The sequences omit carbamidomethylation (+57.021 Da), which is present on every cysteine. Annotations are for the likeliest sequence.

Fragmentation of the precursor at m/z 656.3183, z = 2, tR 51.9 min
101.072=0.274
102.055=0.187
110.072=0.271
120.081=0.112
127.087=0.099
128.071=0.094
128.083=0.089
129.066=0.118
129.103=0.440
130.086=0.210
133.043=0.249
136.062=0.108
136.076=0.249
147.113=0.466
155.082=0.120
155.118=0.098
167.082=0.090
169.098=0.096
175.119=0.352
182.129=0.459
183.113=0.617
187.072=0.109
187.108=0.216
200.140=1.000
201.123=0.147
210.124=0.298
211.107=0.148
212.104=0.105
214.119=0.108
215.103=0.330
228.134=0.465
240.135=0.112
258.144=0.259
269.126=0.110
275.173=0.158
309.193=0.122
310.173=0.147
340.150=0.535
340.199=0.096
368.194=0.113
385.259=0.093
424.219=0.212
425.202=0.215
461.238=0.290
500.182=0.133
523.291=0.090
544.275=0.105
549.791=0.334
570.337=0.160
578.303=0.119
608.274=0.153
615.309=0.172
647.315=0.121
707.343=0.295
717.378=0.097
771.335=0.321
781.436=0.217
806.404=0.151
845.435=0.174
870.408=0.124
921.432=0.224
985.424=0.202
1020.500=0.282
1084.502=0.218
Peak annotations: 101.07 -> a1, 102.06 -> Imm-E, 129.10 -> y1-H2O, 130.09 -> y1-NH3, 136.08 -> Imm-Y, 147.11 -> y1, 187.07 -> int. GE, 187.11 -> int. VD-CO, 200.14 -> a2, 210.12 -> b2-H2O, 211.11 -> b2-NH3, 215.10 -> int. VD, 228.13 -> b2, 258.14 -> y2-NH3, 275.17 -> y2, 309.19 -> b3-H2O, 310.17 -> b3-NH3, 424.22 -> b4-H2O, 425.20 -> b4-NH3, 461.24 -> y4, 523.29 -> b5-H2O, 544.28 -> y5-CH4SO, 608.27 -> y5, 647.32 -> prec-H2O++, 707.34 -> y6-CH4SO, 771.34 -> y6, 806.40 -> y7-CH4SO, 870.41 -> y7, 921.43 -> y8-CH4SO, 985.42 -> y8, 1020.50 -> y9-CH4SO, 1084.50 -> y9
Leading candidate: QVVDVYM(ox)GEQK (confidence 0.99)
PTMs: oxidation on M7; Elemental formula: C56H90N14O20S; Mass error: +3.3 ppm; Intensity explained: 58%; Bonds covered: 8 of 10; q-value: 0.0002; Protein: Disease resistance R13L4/SHOC-2-like LRR domain-containing protein (CELE_F56A8.3, Q95ZS5); Position in protein: 142-152; Organism: Caenorhabditis elegans; Neutral mass: 1310.622 Da; Order taken from the database: Q1-V2, G8-E9

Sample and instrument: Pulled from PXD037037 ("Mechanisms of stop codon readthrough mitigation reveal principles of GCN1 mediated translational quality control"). The study's record names Caenorhabditis elegans and Homo sapiens. The proteins had been digested by trypsin. Acquisition: HCD on Q Exactive HF.